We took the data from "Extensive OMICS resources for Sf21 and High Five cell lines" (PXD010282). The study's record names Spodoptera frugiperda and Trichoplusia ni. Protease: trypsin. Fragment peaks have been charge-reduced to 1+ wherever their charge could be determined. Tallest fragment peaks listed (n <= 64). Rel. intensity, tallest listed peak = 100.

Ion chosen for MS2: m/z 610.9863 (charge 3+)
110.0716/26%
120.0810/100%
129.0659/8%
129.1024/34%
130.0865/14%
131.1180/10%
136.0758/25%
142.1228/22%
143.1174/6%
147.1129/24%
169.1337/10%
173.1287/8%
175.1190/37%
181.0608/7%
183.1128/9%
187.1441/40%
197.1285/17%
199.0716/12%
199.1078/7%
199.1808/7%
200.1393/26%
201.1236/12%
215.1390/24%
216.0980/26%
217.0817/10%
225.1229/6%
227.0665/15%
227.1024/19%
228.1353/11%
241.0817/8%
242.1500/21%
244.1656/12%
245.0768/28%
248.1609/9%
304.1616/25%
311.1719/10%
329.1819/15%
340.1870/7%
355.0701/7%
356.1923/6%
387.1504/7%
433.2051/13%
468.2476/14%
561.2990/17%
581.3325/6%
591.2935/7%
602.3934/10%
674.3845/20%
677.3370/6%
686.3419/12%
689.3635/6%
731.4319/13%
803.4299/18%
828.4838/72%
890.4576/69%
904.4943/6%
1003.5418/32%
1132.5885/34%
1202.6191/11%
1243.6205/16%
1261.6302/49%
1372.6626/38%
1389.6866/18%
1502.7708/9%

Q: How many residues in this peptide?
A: 15 residues.

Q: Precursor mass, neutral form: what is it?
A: 1829.937 Da, obtained as 3 × (m/z − 1.00728).

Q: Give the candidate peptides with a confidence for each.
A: ITNLQEEISELKEER
ID confidence: 0.99
Other possibilities: n/a

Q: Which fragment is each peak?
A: 890.4576 = y7+, 1261.6302 = y10+, 187.1441 = a2+, 1372.6626 = y11-NH3+, 175.1190 = y1+, 1132.5885 = y9+, 1003.5418 = y8+, 200.1393 = NL-CO internal, 216.0980 = TN internal, 304.1616 = y2+, 215.1390 = b2+, 242.1500 = LQ internal, 674.3845 = y5+, 1389.6866 = y11+, 803.4299 = y6+, 197.1285 = b2-H2O+, 561.2990 = y4+, 1243.6205 = y10-H2O+, 329.1819 = b3+, 433.2051 = y3+, 686.3419 = y11-H2O++, 201.1236 = IS internal, 199.0716 = SE-H2O internal, 228.1353 = NL internal, 217.0817 = SE internal, 311.1719 = b3-H2O+, 1502.7708 = y12+, 183.1128 = IS-H2O internal, 173.1287 = IS-CO internal, 387.1504 = QEE internal, 356.1923 = NLQ internal

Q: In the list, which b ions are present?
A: b2 and b3.

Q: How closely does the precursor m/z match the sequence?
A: Calculated m/z 610.9863 implies an error of 0.0 ppm.

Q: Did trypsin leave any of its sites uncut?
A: The peptide has 1, after K12.

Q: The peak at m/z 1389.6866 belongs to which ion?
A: For m/z 1389.6866, the assignment is y11+: the last 11 residues (QEEISELKEER), charge 1+.